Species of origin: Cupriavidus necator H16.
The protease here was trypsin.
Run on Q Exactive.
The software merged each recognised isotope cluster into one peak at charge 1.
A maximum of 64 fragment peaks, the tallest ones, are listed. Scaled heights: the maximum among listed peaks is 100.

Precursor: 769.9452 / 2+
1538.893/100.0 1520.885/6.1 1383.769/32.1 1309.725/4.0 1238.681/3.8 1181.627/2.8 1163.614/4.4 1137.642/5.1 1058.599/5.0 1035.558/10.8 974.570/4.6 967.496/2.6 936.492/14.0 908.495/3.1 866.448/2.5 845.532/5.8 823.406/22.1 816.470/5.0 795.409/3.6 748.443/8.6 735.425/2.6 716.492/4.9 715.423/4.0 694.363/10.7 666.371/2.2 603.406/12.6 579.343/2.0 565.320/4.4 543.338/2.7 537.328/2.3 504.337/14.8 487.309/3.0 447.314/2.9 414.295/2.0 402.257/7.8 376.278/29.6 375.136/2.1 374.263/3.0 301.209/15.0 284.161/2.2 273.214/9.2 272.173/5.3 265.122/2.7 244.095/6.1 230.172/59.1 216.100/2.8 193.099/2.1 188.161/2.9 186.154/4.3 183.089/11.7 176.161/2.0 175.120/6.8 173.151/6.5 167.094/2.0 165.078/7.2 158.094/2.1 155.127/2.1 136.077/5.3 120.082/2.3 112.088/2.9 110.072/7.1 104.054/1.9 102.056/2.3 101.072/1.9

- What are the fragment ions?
  imm Q 101.072; imm E 102.056; imm Y 136.077; cleaved tag 230.172; a1 273.214; b1 301.209; a2 374.263; y1 376.278; b2 402.257; y2-NH3 487.309; y2 504.337; a3 537.328; b3 565.320; y3 603.406; a4 666.371; b4 694.363; y4 716.492; a5 795.409; b5 823.406; y5 845.532; a6 908.495; b6 936.492; y6 974.570; b7 1035.558; y7 1137.642; b8 1163.614; y8 1238.681; precursor 1538.893

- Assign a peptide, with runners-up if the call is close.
  [TMT6plex]-ATYQ[Deamidated]EIVQK[TMT6plex] (firm)